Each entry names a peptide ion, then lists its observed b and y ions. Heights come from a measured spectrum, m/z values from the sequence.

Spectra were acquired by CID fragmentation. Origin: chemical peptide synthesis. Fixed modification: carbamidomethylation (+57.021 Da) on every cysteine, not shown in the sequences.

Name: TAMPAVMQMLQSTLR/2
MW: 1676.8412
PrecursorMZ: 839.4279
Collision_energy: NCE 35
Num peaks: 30
288.203 2 y2
304.133 1 b3
389.251 3 y3
401.185 1 b4
472.222 1 b5
476.283 15 y4
488.766 1 y8^2
554.286 1 y9^2
571.291 8 b6
603.820 1 y10^2
604.341 13 y5
639.339 1 y11^2
687.865 100 y12^2
702.331 4 b7
717.425 8 y6
753.385 30 y13^2
830.390 12 b8
848.466 7 y7
961.430 5 b9
976.524 12 y8
1074.514 9 b10
1107.565 24 y9
1202.573 13 b11
1206.633 5 y10
1277.670 2 y11
1289.605 3 b12
1374.723 11 y12
1390.653 1 b13
1503.737 1 b14
1505.764 1 y13

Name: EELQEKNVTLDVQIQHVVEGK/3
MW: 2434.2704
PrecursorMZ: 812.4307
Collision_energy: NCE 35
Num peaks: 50
259.092 5 b2
266.160 1 y5^2
333.177 13 y3
372.177 4 b3
379.190 3 b6^2
432.245 25 y4
436.211 3 b7^2
455.261 7 y8^2
485.746 5 b8^2
500.235 5 b4
519.291 10 y9^2
531.314 19 y5
536.269 5 b9^2
568.825 100 y10^2
592.812 6 b10^2
626.338 15 y11^2
629.278 8 b5
650.325 36 b11^2
668.373 53 y6
682.880 16 y12^2
699.859 19 b12^2
733.404 9 y13^2
757.373 8 b6
763.888 19 b13^2
796.431 60 y7
820.430 6 b14^2
839.960 31 y15^2
871.416 4 b7
884.460 3 b15^2
904.007 48 y16^2
909.515 61 y8
968.529 46 y17^2
970.484 20 b8
1002.523 13 b17^2
1032.558 20 y18^2
1037.574 44 y9
1071.532 8 b9
1089.100 7 y19^2
1116.579 96 b19^2
1136.642 25 y10
1184.616 8 b10
1251.669 15 y11
1299.643 28 b11
1364.753 9 y12
1398.711 7 b12
1465.801 2 y13
1526.770 2 b13
1639.854 1 b14
1678.912 1 y15
1767.912 1 b15

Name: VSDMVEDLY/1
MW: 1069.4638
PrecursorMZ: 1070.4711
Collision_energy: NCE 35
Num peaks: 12
302.135 1 b3
410.192 1 y3
433.175 5 b4
532.244 7 b5
539.235 2 y4
638.303 2 y5
661.286 11 b6
769.344 1 y6
776.313 19 b7
884.371 1 y7
889.397 100 b8
971.403 1 y8

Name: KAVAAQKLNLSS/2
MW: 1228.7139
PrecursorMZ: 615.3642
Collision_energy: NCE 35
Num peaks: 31
193.082 3 y2
200.139 14 b2
285.174 2 b6^2
299.208 23 b3
306.166 3 y3
331.198 1 y6^2
349.221 1 b7^2
370.245 47 b4
395.227 1 y7^2
405.763 4 b8^2
420.209 4 y4
430.745 1 y8^2
441.282 46 b5
462.785 14 b9^2
466.264 2 y9^2
519.327 70 b10^2
533.293 7 y5
551.317 9 y11^2
562.843 100 b11^2
569.341 50 b6
661.388 31 y6
697.436 21 b7
789.446 27 y7
810.520 34 b8
860.484 51 y8
924.562 22 b9
931.521 61 y9
1030.589 44 y10
1037.647 10 b10
1101.626 46 y11
1124.679 1 b11

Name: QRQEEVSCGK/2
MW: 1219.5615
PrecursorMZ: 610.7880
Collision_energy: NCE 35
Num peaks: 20
204.134 26 y2
285.167 18 b2
336.159 5 b5^2
364.165 38 y3
413.226 4 b3
451.197 100 y4
468.708 10 y8^2
509.225 4 b8^2
537.735 35 b9^2
542.268 29 b4
550.265 74 y5
671.311 48 b5
679.308 21 y6
770.379 67 b6
808.351 9 y7
857.411 44 b7
936.409 23 y8
1017.442 23 b8
1074.463 24 b9
1092.510 17 y9

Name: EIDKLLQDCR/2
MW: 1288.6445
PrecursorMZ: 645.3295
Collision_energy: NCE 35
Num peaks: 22
243.134 1 b2
300.174 1 b5^2
335.150 100 y2
346.163 1 y5^2
358.161 2 b3
450.177 14 y3
466.753 19 y7^2
478.258 1 b8^2
486.256 6 b4
524.266 23 y8^2
558.274 1 b9^2
578.235 26 y4
599.340 13 b5
691.319 56 y5
712.424 9 b6
804.403 40 y6
840.483 4 b7
932.498 5 y7
955.509 69 b8
1047.525 7 y8
1115.540 2 b9
1160.609 1 y9

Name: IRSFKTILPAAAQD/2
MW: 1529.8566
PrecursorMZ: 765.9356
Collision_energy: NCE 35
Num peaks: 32
262.103 3 y2
270.192 1 b2
333.140 2 y3
357.224 1 b3
404.178 2 y4
475.215 1 y5
480.305 1 b8^2
504.293 2 b4
514.293 1 y10^2
564.350 4 b10^2
572.267 57 y6
587.827 1 y11^2
599.869 12 b11^2
631.343 1 y12^2
632.388 13 b5
635.388 9 b12^2
685.352 30 y7
699.417 32 b13^2
733.436 5 b6
798.436 1 y8
846.520 24 b7
899.483 3 y9
959.604 100 b8
1027.578 2 y10
1056.656 4 b9
1127.693 9 b10
1174.647 1 y11
1198.731 9 b11
1261.679 2 y12
1269.768 13 b12
1397.826 1 b13
1417.780 1 y13

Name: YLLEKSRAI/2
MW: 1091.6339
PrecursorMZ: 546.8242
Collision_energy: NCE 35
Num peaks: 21
203.139 1 y2
277.155 43 b2
287.687 4 y5^2
324.192 1 b5^2
352.208 8 y6^2
359.240 7 y3
367.708 1 b6^2
390.239 12 b3
408.751 100 y7^2
446.272 73 y4
465.293 25 y8^2
481.277 42 b8^2
519.281 19 b4
574.367 64 y5
647.376 2 b5
703.410 58 y6
734.408 2 b6
816.494 73 y7
890.509 2 b7
929.578 2 y8
961.547 1 b8

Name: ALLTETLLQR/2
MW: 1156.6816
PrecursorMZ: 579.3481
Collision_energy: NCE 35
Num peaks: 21
175.119 8 y1
185.128 15 b2
298.213 22 b3
303.178 37 y2
380.222 1 y6^2
399.260 23 b4
416.262 71 y3
430.745 2 y7^2
487.287 63 y8^2
528.303 24 b5
529.346 33 y4
543.830 4 y9^2
629.350 16 b6
630.393 63 y5
742.435 34 b7
759.436 54 y6
855.519 30 b8
860.484 100 y7
973.568 47 y8
983.577 24 b9
1086.652 1 y9

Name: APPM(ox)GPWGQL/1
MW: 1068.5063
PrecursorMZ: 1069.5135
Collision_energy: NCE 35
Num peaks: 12
413.185 1 b4
470.207 2 b5
503.261 1 y4
567.260 1 b6
600.314 14 y5
657.336 29 y6
753.339 15 b7
804.371 3 y7
810.360 15 b8
901.424 100 y8
938.419 54 b9
998.476 31 y9

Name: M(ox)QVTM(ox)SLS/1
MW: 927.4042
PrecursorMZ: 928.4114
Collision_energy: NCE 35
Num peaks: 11
276.101 2 b2
306.166 1 y3
375.170 11 b3
453.201 2 y4
476.217 9 b4
554.249 20 y5
623.253 22 b5
653.317 15 y6
710.285 16 b6
781.376 1 y7
823.369 100 b7

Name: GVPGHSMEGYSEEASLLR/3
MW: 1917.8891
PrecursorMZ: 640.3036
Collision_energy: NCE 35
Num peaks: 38
201.147 1 y3^2
254.150 1 b3
288.203 18 y2
311.171 1 b4
344.703 3 y6^2
398.176 1 b8^2
401.287 20 y3
409.224 1 y7^2
448.230 2 b5
452.740 14 y8^2
488.319 59 y4
508.219 23 b10^2
534.272 6 y9^2
535.262 4 b6
551.735 23 b11^2
559.356 54 y5
562.783 4 y10^2
616.256 37 b12^2
680.777 54 b13^2
688.399 42 y6
692.824 9 y12^2
716.296 63 b14^2
759.812 26 b15^2
795.345 9 b8
804.870 3 y14^2
816.354 21 b16^2
817.441 27 y7
833.380 2 y15^2
852.367 12 b9
872.896 47 b17^2
881.907 100 y16^2
904.473 24 y8
1015.430 16 b10
1067.537 1 y9
1102.462 8 b11
1124.558 1 y10
1231.505 1 b12
1471.673 1 y13